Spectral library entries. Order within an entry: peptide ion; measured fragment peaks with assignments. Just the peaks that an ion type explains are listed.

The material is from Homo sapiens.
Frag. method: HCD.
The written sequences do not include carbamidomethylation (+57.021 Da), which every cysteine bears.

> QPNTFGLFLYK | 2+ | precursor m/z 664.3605
120.082 31 imm F
129.103 20 y1-H2O
130.087 21 y1-NH3
136.077 32 imm Y
147.114 38 y1
188.104 15 internal NT-CO
198.089 16 internal NT-H2O
208.110 33 b2-H2O
209.093 23 b2-NH3
216.100 13 internal NT
249.125 18 internal TF
292.167 5 y2-H2O
310.178 55 y2
318.183 17 internal FGL
323.137 20 b3-NH3
423.261 24 y3
424.186 25 b4-NH3
570.336 21 y4
628.278 15 b6-NH3
655.354 100 precursor-H2O^2+
740.444 75 y6
887.501 55 y7
988.555 12 y8
1000.536 33 b9-H2O
1102.595 19 y9
1163.598 6 b10-H2O
Confidence in the match: firm

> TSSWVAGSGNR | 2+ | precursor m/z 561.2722
159.092 42 imm W
161.092 20 a2
171.076 18 b2-H2O
175.119 11 y1
189.087 19 b2
246.124 19 internal SW-CO
256.107 6 internal SW-H2O
258.108 18 b3-H2O
258.160 7 internal WV-CO
274.118 25 internal SW
276.118 6 b3
286.154 5 internal WV
346.183 6 y3
373.184 6 internal SWV
416.191 11 y4-NH3
433.212 9 y4
434.205 12 a4
444.186 16 b4-H2O
462.197 6 b4
473.209 6 y5-NH3
490.236 74 y5
543.256 13 b5-H2O
544.251 12 y6-NH3
660.341 100 y7
846.421 31 y8
933.452 36 y9
Confidence in the match: firm

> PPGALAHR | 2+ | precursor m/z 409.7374
110.072 2 imm H
127.088 2 internal PG-CO
155.083 8 internal PG
167.119 2 a2
175.120 20 y1
195.114 3 b2
226.120 10 internal PGA
284.175 1 y5^2+
295.153 2 y2-NH3
312.180 6 y2
323.173 2 b4
339.205 4 internal PGAL
361.211 100 y7^2+
383.217 14 y3
400.733 3 precursor-H2O^2+
401.229 2 precursor-NH3^2+
436.258 1 b5
496.303 11 y4
507.298 2 b6
547.304 4 internal PGALAH
567.341 12 y5
607.335 2 y6-NH3
616.358 1 a7
624.361 55 y6
644.356 4 b7
704.389 4 y7-NH3
721.415 88 y7
Confidence in the match: firm

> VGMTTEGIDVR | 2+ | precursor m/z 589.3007
129.103 12 a2
157.098 10 b2
175.120 13 y1
205.101 5 internal MT-CO
233.095 8 internal MT
272.108 6 internal GMT-H2O
274.188 100 y2
288.139 7 b3
290.119 6 internal GMT
371.176 7 b4-H2O
530.759 6 y10-H2O^2+
559.322 53 y5
670.356 7 y6-H2O
688.364 42 y6
789.411 67 y7
890.459 73 y8
1021.505 9 y9
1060.504 5 y10-H2O
1078.522 32 y10
Confidence in the match: firm

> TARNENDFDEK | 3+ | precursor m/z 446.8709
102.055 53 imm E
120.081 72 imm F
129.103 95 y1-H2O
130.087 50 y1-NH3
145.097 63 a2
147.113 72 y1
173.092 30 b2
258.145 100 y2-H2O
276.156 90 y2
391.182 38 y3
392.666 13 b7-NH3^2+
538.252 54 y4
572.275 31 b5
575.242 24 y9-NH3^2+
610.765 42 y10-NH3^2+
619.275 37 y10^2+
653.275 35 y5
801.341 28 b7
Confidence in the match: firm